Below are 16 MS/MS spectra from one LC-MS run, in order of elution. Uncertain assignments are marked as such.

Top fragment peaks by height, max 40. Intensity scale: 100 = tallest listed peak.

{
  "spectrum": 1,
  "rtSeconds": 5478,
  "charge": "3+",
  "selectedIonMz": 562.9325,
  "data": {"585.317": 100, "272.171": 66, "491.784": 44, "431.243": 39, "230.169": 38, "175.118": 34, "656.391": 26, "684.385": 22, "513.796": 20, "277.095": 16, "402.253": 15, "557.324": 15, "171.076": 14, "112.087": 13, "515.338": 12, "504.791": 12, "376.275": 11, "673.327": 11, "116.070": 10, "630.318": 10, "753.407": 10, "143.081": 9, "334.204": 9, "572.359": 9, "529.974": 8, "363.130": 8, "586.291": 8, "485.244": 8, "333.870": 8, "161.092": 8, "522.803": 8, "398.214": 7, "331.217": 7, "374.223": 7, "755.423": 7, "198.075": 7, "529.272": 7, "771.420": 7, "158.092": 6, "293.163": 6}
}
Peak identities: 585.317 [b5], 272.171 [y2], 431.243 [b3], 230.169 [tag ion], 175.118 [y1], 656.391 [a6], 684.385 [b6], 557.324 [a5], 112.087 [imm(R-NH3)], 630.318 [y6-H3PO4], 753.407 [b7-H2O], 374.223 [b2], 529.272 [y5-H3PO4], 771.420 [b7], 158.092 [y1-NH3]
Peptide call: (+229.16)-GSGPGVSTSTSTS(+79.97)PR
Reliability: favoured, 80%
Runners-up: (+229.16)-GSGPGVSTSTS(+79.97)TSPR (outside chance, 10%); (+229.16)-GSGPGVSTSTST(+79.97)SPR (outside chance, 5%)
Same sequence; the site is what is uncertain.
Species: Chlamydomonas reinhardtii

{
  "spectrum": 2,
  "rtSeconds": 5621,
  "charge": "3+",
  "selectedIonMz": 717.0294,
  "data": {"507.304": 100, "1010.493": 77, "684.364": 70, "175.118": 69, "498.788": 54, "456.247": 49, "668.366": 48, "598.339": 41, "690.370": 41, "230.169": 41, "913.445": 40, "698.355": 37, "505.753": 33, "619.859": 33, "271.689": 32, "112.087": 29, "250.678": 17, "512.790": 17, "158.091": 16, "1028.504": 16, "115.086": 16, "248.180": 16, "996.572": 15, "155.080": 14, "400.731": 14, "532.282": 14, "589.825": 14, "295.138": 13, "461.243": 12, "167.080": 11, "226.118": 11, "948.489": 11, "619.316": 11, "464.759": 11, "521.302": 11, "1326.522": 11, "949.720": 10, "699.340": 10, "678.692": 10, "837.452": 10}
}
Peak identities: 1010.493 [y11-H3PO4], 684.364 [precursor-H3PO4³⁺], 175.118 [y1], 456.247 [b6-NH3²⁺], 668.366 [b11-H3PO4²⁺], 598.339 [b9²⁺], 230.169 [tag ion], 913.445 [y10-H3PO4], 698.355 [y7-H2O], 505.753 [y11-H3PO4²⁺], 271.689 [b2²⁺], 112.087 [imm(R-NH3)], 512.790 [b7-NH3²⁺], 158.091 [y1-NH3], 155.080 [int PG], 400.731 [b4²⁺], 532.282 [y5], 589.825 [b9-NH3²⁺], 461.243 [y4], 226.118 [int PGA], 619.316 [y6], 464.759 [b6²⁺], 521.302 [b7²⁺], 699.340 [y7-NH3]
Peptide call: (+229.16)-RREEAGLPGAS(+79.97)PSATNAR
Reliability: probable, 95%
Modified residues: a TMT 6/10/11-plex tag on the N-terminus and phosphorylation on S11 | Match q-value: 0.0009 | Species: Chlamydomonas reinhardtii

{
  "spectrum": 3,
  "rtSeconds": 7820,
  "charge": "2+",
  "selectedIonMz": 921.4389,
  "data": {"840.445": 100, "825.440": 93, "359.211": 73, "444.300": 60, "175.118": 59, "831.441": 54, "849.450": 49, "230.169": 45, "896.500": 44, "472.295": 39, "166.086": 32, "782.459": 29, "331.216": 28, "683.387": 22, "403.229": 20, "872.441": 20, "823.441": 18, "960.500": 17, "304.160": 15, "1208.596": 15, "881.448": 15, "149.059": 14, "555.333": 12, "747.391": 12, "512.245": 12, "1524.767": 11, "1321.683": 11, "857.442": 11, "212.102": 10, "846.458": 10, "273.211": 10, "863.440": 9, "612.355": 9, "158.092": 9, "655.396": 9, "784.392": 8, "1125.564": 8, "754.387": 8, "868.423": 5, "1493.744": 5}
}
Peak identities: 359.211 [b1], 444.300 [a2], 175.118 [y1], 230.169 [tag ion], 896.500 [b7-CH4SO], 472.295 [b2], 782.459 [b6-CH4SO], 331.216 [a1], 683.387 [b5-CH4SO], 403.229 [y3], 872.441 [precursor-H3PO4²⁺], 960.500 [b7], 304.160 [y2], 555.333 [b3-CH4SO], 747.391 [b5], 846.458 [b6], 612.355 [b4-CH4SO], 158.092 [y1-NH3], 784.392 [y7-H3PO4], 1125.564 [y11-H3PO4]
Peptide call: (+229.16)-EIM(+15.99)GAVNPNST(+79.97)VER
Reliability: uncertain, 55%
Runners-up: (+229.16)-EIM(+15.99)GAVNPNS(+79.97)TVER (uncertain, 45%)
Same sequence; the site is what is uncertain.
Species: Chlamydomonas reinhardtii

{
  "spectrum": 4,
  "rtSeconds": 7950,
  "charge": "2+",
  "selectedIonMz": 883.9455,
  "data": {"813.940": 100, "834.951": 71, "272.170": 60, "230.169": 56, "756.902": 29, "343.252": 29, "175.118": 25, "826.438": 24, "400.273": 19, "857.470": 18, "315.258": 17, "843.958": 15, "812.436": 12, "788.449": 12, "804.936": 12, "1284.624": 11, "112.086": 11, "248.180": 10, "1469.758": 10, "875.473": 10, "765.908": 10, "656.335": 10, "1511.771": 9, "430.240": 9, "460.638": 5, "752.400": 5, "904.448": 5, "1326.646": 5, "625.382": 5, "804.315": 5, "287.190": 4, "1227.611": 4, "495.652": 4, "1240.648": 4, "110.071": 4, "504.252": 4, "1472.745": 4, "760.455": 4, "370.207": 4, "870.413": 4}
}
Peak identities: 834.951 [precursor-H3PO4²⁺], 230.169 [tag ion], 343.252 [b1], 175.118 [y1], 400.273 [b2], 857.470 [b7-H3PO4], 315.258 [a1], 812.436 [y7], 788.449 [b6], 112.086 [imm(R-NH3)], 430.240 [y4], 1326.646 [y13-H3PO4], 625.382 [b5], 760.455 [a6]
Peptide call: (+229.16)-LGPGAYS(+79.97)PERPTGR
Reliability: probable, 90%
Runners-up: (+229.16)-LGPGAYSPERPT(+79.97)GR (outside chance, 10%)
Same sequence; the site is what is uncertain.
Modified residues: a TMT 6/10/11-plex tag on the N-terminus and phosphorylation on S7 | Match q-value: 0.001 | Species: Chlamydomonas reinhardtii

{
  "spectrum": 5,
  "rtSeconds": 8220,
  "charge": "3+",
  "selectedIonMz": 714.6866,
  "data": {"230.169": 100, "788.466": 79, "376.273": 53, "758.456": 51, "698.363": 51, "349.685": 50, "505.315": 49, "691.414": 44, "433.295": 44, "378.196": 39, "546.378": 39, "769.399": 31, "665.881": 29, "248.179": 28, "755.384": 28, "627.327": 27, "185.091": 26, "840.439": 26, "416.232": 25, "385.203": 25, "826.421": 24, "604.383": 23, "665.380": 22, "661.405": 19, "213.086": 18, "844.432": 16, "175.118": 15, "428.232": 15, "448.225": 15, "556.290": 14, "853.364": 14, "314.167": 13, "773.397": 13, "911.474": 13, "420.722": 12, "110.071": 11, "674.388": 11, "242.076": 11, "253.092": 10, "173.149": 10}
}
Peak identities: 230.169 [tag ion], 788.466 [y5], 376.273 [y1], 698.363 [b6-H3PO4], 505.315 [y2], 691.414 [y4], 755.384 [b7-H3PO4], 416.232 [b2], 826.421 [b8-H3PO4], 604.383 [y3], 853.364 [b7], 674.388 [y4-NH3]
Peptide call: (+229.16)-ADVS(+79.97)GGGASSGGAAPSVEK(+229.16)
Reliability: secure, 99%
Modified residues: a TMT 6/10/11-plex tag on the N-terminus, phosphorylation on S4 and a TMT 6/10/11-plex tag on K19 | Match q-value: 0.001 | Species: Chlamydomonas reinhardtii

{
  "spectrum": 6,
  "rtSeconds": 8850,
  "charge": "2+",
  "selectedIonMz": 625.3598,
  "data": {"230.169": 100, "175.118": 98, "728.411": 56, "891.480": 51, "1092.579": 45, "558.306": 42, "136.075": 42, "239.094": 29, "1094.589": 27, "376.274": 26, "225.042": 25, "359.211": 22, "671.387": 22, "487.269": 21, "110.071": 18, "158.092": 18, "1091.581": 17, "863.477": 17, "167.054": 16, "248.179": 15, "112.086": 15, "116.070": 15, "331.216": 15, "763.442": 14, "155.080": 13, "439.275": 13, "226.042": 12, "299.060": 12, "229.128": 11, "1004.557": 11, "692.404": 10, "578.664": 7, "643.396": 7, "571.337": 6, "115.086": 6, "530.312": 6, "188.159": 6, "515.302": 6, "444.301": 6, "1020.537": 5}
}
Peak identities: 230.169 [tag ion], 175.118 [y1], 728.411 [b5], 891.480 [b6], 558.306 [b3], 136.075 [imm(Y)], 359.211 [b1], 671.387 [b4], 487.269 [b2], 158.092 [y1-NH3], 863.477 [a6], 112.086 [imm(R-NH3)], 331.216 [a1], 763.442 [y7], 229.128 [y2-NH3], 1004.557 [b7], 692.404 [y6], 643.396 [a4], 530.312 [a3]
Peptide call: (+229.16)-EQAIGYLAR
Reliability: secure, 99%
Modified residues: a TMT 6/10/11-plex tag on the N-terminus | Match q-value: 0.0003 | Species: Chlamydomonas reinhardtii

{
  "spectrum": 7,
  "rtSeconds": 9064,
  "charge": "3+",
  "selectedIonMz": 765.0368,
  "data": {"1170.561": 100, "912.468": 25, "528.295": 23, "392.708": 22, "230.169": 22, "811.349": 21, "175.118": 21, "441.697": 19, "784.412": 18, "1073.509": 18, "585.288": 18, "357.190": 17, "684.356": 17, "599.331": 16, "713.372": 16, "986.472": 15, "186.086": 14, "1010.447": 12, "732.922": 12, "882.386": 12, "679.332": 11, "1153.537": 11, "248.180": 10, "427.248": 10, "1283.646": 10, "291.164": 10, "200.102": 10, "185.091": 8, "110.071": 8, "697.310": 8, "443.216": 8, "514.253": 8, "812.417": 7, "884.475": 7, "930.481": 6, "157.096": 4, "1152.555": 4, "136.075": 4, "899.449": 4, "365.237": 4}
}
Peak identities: 1170.561 [y11], 912.468 [b8-H3PO4], 528.295 [b4-H3PO4], 230.169 [tag ion], 811.349 [b6], 175.118 [y1], 784.412 [b7-H3PO4], 1073.509 [y10], 585.288 [y5], 684.356 [y6], 599.331 [b5-H3PO4], 713.372 [b6-H3PO4], 986.472 [y9], 186.086 [int AN], 1010.447 [b8], 882.386 [b7], 1153.537 [y11-NH3], 427.248 [b3-H3PO4], 1283.646 [y12], 200.102 [int AQ], 185.091 [int PS], 110.071 [imm(H)], 697.310 [b5], 443.216 [y3], 514.253 [y4], 812.417 [y7], 157.096 [int PS-CO], 1152.555 [y11-H2O], 899.449 [y8]
Peptide call: (+229.16)-AGS(+79.97)TANAQLPSSSQVAAHMR
Reliability: probable, 85%
Runners-up: (+229.16)-AGST(+79.97)ANAQLPSSSQVAAHMR (outside chance, 15%)
Same sequence; the site is what is uncertain.
Modified residues: a TMT 6/10/11-plex tag on the N-terminus and phosphorylation on S3 | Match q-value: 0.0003 | Species: Chlamydomonas reinhardtii

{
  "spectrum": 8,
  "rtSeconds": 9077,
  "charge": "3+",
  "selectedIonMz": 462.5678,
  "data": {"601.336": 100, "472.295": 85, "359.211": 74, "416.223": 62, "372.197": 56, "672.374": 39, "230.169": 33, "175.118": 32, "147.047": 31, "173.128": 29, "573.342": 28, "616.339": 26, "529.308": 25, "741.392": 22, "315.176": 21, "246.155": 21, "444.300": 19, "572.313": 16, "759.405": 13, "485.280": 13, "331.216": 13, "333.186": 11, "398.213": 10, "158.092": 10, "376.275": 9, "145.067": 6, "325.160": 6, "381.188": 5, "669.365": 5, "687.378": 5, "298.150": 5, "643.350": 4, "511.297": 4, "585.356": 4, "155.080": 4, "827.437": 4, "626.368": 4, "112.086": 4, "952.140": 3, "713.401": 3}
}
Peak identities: 601.336 [b3], 472.295 [b2], 359.211 [b1], 416.223 [y4-H3PO4], 672.374 [b4], 230.169 [tag ion], 175.118 [y1], 573.342 [a3], 616.339 [y6-H3PO4], 529.308 [y5-H3PO4], 741.392 [b5-H2O], 315.176 [y3-H2O], 246.155 [y2], 444.300 [a2], 759.405 [b5], 331.216 [a1], 333.186 [y3], 158.092 [y1-NH3], 687.378 [y7-H3PO4], 112.086 [imm(R-NH3)]
Peptide call: (+229.16)-ELEASLT(+79.97)SAR
Reliability: favoured, 80%
Runners-up: (+229.16)-ELEASLTS(+79.97)AR (outside chance, 15%)
Same sequence; the site is what is uncertain.
Species: Chlamydomonas reinhardtii

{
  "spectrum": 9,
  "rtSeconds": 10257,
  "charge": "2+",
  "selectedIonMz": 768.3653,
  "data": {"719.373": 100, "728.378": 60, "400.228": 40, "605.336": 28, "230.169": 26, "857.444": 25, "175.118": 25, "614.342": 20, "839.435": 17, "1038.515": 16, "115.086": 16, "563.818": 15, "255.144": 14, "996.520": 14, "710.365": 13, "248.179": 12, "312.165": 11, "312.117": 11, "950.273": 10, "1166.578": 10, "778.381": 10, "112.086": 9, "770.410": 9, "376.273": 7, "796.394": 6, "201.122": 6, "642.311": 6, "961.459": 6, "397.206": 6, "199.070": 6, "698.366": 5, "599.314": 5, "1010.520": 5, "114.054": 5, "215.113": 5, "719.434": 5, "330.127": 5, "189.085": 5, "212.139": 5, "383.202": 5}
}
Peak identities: 719.373 [precursor-H3PO4²⁺], 400.228 [y4], 605.336 [y11-H3PO4²⁺], 857.444 [y8], 175.118 [y1], 839.435 [y8-H2O], 1038.515 [b9-H3PO4], 563.818 [y10²⁺], 255.144 [y2-NH3], 996.520 [y9-NH3], 312.165 [y3-NH3], 312.117 [b3-H3PO4], 1166.578 [b11-H3PO4], 112.086 [imm(R-NH3)], 770.410 [y7], 796.394 [b7-H3PO4], 114.054 [b1], 383.202 [y4-NH3]
Peptide call: (+42.01)-ADT(+79.97)LRSQLEAGPR
Reliability: favoured, 65%
Runners-up: (+42.01)-ADTLRS(+79.97)QLEAGPR (outside chance, 30%)
Same sequence; the site is what is uncertain.
Species: Chlamydomonas reinhardtii

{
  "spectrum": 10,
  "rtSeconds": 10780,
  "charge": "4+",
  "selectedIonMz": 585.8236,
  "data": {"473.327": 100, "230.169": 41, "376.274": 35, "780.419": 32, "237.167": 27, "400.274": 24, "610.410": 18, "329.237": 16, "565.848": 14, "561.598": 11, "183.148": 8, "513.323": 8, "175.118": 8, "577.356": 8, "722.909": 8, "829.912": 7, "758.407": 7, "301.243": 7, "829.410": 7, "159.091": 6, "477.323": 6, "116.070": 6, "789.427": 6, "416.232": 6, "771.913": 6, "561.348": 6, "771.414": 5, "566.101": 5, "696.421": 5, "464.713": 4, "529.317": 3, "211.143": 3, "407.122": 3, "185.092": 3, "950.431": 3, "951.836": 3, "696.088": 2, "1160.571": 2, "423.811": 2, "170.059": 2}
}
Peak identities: 473.327 [y2], 230.169 [tag ion], 376.274 [y1], 780.419 [b14-H3PO4²⁺], 237.167 [y2²⁺], 400.274 [b2], 610.410 [b4], 329.237 [b1], 565.848 [b9-H3PO4²⁺], 183.148 [int PL-CO], 722.909 [b13-H3PO4²⁺], 829.912 [b14²⁺ iso1], 301.243 [a1], 829.410 [b14²⁺], 561.348 [int PLPPR], 211.143 [int PL]
Peptide call: (+229.16)-VAPLPPRTS(+79.97)GAGEDPLPK(+229.16)
Reliability: uncertain, 55%
Runners-up: (+229.16)-VAPLPPRT(+79.97)SGAGEDPLPK(+229.16) (outside chance, 30%)
Same sequence; the site is what is uncertain.
Species: Chlamydomonas reinhardtii

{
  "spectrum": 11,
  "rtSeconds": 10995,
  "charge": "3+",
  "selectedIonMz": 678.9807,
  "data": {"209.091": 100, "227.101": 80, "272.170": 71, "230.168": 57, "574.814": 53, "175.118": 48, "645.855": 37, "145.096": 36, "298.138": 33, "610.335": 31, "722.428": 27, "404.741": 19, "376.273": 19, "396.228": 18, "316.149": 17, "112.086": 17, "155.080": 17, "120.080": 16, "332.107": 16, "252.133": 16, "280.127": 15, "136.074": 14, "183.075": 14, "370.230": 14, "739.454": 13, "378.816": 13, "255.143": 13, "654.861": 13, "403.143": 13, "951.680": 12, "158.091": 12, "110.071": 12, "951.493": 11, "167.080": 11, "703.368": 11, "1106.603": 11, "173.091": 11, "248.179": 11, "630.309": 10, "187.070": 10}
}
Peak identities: 227.101 [b2-H2O], 272.170 [y2], 574.814 [y10-H3PO4²⁺], 175.118 [y1], 645.855 [y12-H3PO4²⁺], 145.096 [int TA-CO], 298.138 [b3-H2O], 610.335 [y11-H3PO4²⁺], 722.428 [y6-NH3], 404.741 [y7-H3PO4²⁺], 316.149 [b3], 112.086 [imm(R-NH3)], 155.080 [int GP], 332.107 [int SED], 370.230 [y6²⁺], 739.454 [y6], 255.143 [y2-NH3], 403.143 [int ASED], 158.091 [y1-NH3], 703.368 [y13-H3PO4²⁺], 173.091 [int TA], 187.070 [int DA]
Peptide call: (+42.01)-TTASEDAAGPWS(+79.97)PTLRPR
Reliability: secure, 99%
Modified residues: acetylation on the N-terminus and phosphorylation on S12 | Species: Chlamydomonas reinhardtii

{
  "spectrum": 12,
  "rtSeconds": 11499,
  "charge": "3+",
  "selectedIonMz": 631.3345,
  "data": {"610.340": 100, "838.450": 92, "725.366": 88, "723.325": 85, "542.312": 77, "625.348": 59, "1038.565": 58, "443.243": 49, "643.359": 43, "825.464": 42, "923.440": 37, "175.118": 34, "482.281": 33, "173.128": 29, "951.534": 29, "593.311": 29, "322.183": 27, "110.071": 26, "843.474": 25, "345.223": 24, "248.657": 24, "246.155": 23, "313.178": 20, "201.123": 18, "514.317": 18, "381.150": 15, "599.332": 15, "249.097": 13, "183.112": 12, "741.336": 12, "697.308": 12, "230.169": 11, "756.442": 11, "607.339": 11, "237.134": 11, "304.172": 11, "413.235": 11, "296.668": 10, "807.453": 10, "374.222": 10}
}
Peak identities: 610.340 [y5], 838.450 [y7], 725.366 [y6], 723.325 [b5-H2O], 542.312 [b4-H3PO4], 1038.565 [y9], 443.243 [b3-H3PO4], 643.359 [b5-H3PO4], 923.440 [b7-H2O], 175.118 [y1], 482.281 [y4], 173.128 [int VT-CO], 951.534 [y8], 593.311 [y5-NH3], 110.071 [imm(H)], 843.474 [b7-H3PO4], 345.223 [y3], 246.155 [y2], 201.123 [int VT], 381.150 [int DQH], 183.112 [int VT-H2O], 741.336 [b5], 230.169 [tag ion], 756.442 [b6-H3PO4], 237.134 [int HV], 374.222 [b2]
Peptide call: (+229.16)-GSS(+79.97)VTLSIIDQHVAR
Reliability: probable, 95%
Modified residues: a TMT 6/10/11-plex tag on the N-terminus and phosphorylation on S3 | Species: Chlamydomonas reinhardtii

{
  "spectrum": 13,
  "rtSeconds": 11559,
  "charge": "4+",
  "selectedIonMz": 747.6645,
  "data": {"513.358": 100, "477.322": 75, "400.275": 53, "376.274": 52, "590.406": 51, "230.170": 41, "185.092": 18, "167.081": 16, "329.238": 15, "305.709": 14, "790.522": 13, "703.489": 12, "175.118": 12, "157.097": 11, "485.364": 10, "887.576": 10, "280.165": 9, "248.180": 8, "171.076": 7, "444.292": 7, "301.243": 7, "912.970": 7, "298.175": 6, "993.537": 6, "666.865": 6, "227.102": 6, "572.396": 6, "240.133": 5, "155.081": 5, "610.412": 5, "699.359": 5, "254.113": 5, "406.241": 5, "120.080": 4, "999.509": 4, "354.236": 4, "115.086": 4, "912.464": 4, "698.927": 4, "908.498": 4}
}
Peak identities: 513.358 [b3], 477.322 [y2], 400.275 [b2], 376.274 [y1], 590.406 [y3], 230.170 [tag ion], 185.092 [int PS], 167.081 [int PS-H2O], 329.238 [b1], 790.522 [y5], 703.489 [y4], 157.097 [int PS-CO], 485.364 [a3], 887.576 [y6], 280.165 [int PSL-H2O], 444.292 [y6²⁺], 301.243 [a1], 912.970 [b16-H2O²⁺ iso1], 298.175 [int PSL], 572.396 [y3-H2O], 610.412 [b4], 912.464 [b16-H2O²⁺]
Peptide call: (+229.16)-VALPPPATS(+79.97)PSRAEGTATSPSLLTK(+229.16)
Reliability: uncertain, 40%
Runners-up: (+229.16)-VALPPPATSPSRAEGTATS(+79.97)PSLLTK(+229.16) (outside chance, 20%); (+229.16)-VALPPPATSPS(+79.97)RAEGTATSPSLLTK(+229.16) (outside chance, 10%); (+229.16)-VALPPPAT(+79.97)SPSRAEGTATSPSLLTK(+229.16) (outside chance, 5%); anything else (outside chance, 25%)
Same sequence; the site is what is uncertain.

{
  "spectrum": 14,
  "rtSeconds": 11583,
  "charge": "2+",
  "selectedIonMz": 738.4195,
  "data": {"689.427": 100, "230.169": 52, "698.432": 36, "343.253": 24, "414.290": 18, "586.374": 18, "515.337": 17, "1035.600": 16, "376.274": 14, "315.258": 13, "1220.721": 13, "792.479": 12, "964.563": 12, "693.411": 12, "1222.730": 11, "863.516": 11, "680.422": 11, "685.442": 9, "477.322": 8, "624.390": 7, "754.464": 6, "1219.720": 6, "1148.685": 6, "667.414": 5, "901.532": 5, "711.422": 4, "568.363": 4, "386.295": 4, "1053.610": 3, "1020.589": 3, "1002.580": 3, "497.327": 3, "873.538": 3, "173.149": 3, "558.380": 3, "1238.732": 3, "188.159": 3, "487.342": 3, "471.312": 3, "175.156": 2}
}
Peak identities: 689.427 [precursor-H3PO4²⁺], 230.169 [tag ion], 343.253 [b1], 414.290 [b2], 586.374 [b4], 515.337 [b3], 1035.600 [y8-H3PO4], 376.274 [y1], 315.258 [a1], 792.479 [y5-H3PO4], 964.563 [y7-H3PO4], 693.411 [y4-H3PO4], 863.516 [y6-H3PO4], 685.442 [b5], 477.322 [y2], 624.390 [y3], 754.464 [b6-H3PO4], 901.532 [b7-H3PO4], 568.363 [b4-H2O], 386.295 [a2], 1002.580 [b8-H3PO4], 497.327 [b3-H2O], 558.380 [a4], 487.342 [a3]
Peptide call: (+229.16)-LATAVS(+79.97)FTK(+229.16)
Reliability: secure, 99%
Modified residues: a TMT 6/10/11-plex tag on the N-terminus, phosphorylation on S6 and a TMT 6/10/11-plex tag on K9 | Species: Chlamydomonas reinhardtii

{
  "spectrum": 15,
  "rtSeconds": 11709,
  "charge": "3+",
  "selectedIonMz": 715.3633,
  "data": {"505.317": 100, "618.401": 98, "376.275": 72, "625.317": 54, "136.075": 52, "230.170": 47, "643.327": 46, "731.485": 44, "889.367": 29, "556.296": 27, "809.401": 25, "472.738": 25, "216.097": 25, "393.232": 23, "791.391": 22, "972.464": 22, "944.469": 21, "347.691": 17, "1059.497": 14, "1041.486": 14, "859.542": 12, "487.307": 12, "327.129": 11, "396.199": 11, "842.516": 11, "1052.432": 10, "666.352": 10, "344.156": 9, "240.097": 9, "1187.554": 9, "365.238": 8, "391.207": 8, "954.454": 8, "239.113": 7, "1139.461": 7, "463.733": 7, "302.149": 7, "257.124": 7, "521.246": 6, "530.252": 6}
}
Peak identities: 505.317 [y2], 618.401 [y3], 376.275 [y1], 625.317 [b3-H3PO4], 136.075 [imm(Y)], 230.170 [tag ion], 731.485 [y4], 889.367 [b5-H2O], 556.296 [b2], 809.401 [b5-H3PO4], 216.097 [int SQ], 393.232 [b1], 972.464 [b6-H3PO4], 1059.497 [b7-H3PO4], 859.542 [y5], 487.307 [y2-H2O], 842.516 [y5-NH3], 1052.432 [b6-H2O], 344.156 [int SQQ], 1187.554 [b8-H3PO4], 365.238 [a1], 1139.461 [b7-H2O], 257.124 [int QQ]
Peptide call: (+229.16)-YYS(+79.97)PSYSQQLLEK(+229.16)
Reliability: favoured, 70%
Runners-up: (+229.16)-YYSPS(+79.97)YSQQLLEK(+229.16) (outside chance, 30%)
Same sequence; the site is what is uncertain.
Species: Chlamydomonas reinhardtii

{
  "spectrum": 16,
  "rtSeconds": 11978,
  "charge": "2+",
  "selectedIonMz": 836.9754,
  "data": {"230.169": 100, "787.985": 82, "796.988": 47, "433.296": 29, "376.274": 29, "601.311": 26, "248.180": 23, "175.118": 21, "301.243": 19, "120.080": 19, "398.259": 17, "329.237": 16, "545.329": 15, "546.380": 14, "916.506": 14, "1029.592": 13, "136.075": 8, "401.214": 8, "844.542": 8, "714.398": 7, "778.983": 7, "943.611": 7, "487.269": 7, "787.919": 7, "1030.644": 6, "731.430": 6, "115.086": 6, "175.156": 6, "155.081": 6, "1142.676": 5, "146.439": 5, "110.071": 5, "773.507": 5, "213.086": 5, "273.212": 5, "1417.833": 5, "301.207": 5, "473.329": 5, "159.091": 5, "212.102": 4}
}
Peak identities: 230.169 [tag ion], 787.985 [precursor-H3PO4²⁺], 433.296 [y2], 376.274 [y1], 301.243 [a1], 120.080 [imm(F)], 398.259 [b2-H3PO4], 329.237 [b1], 545.329 [b3-H3PO4], 546.380 [y3], 916.506 [b7-H3PO4], 1029.592 [b8-H3PO4], 844.542 [y6], 943.611 [y7], 1030.644 [y8], 731.430 [b5-H3PO4], 1142.676 [b9-H3PO4], 773.507 [y5]
Peptide call: (+229.16)-VS(+79.97)FSVANILGK(+229.16)
Reliability: secure, 99%
Modified residues: a TMT 6/10/11-plex tag on the N-terminus, phosphorylation on S2 and a TMT 6/10/11-plex tag on K11 | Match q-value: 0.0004 | Species: Chlamydomonas reinhardtii

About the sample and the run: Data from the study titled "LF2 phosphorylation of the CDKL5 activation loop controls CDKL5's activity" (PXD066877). The sample material stems from Chlamydomonas reinhardtii. Recorded for this sample: method: TMT 6-plex, Q Exactive Plus. Digestion of the proteins employed trypsin. Fragmentation used: HCD.